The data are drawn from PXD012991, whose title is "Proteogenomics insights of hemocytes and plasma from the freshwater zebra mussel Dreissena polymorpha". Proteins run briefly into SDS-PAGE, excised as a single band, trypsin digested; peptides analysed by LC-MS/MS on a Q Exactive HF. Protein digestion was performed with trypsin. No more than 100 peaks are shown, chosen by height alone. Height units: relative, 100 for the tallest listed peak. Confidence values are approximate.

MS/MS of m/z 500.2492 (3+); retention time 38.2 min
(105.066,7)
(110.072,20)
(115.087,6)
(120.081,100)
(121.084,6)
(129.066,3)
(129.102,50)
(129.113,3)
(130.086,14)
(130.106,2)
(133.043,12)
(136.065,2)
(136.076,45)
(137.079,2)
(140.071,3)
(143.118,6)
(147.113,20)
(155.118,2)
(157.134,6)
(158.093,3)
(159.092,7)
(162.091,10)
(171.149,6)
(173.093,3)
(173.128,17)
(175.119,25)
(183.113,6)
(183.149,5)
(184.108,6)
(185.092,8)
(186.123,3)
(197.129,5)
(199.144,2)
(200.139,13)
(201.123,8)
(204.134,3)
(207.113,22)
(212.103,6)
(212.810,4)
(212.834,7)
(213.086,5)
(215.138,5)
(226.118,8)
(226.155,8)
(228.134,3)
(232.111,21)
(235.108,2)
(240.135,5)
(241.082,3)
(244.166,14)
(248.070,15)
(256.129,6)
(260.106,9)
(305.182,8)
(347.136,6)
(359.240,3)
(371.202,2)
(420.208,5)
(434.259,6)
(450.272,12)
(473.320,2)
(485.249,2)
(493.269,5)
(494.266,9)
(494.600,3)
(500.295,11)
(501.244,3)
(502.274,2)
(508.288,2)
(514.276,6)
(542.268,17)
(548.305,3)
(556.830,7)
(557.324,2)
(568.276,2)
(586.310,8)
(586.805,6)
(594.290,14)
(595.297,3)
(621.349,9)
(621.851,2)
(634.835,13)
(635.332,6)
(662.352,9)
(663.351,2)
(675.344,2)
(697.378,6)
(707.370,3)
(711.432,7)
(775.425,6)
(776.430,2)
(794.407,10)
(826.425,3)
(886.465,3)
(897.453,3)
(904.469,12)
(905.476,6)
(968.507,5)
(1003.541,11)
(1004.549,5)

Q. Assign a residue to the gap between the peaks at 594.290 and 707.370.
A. Peak-to-peak difference 113.080; matches leucine or isoleucine (L/I), residue mass 113.084.

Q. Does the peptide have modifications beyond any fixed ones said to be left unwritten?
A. Yes. Modification(s): carbamidomethylation on C9.

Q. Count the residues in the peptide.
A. 13 residues.

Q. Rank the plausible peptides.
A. RVDNGYSLC(cam)SSLK [99%]

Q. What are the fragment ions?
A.
120.081,b2-NH3++
129.102,y1-H2O
129.113,a1
130.086,y1-NH3
130.106,y1-H2O isotope
133.043,imm. C(cam)
136.076,imm. Y
137.079,imm. Y isotope
147.113,y1
371.202,b3
434.259,y4
485.249,b4
514.276,a5
542.268,b5
594.290,y5
595.297,y5 isotope
707.370,y6
794.407,y7
Probably mixed in: FSC(cam)VVEINKDTGK, charge 3, m/z 499.58; its peaks: y2 204.134, b2 235.108, y3 305.182, y4 420.208, y5 548.305, y7 775.425, y8 904.469, y9 1003.541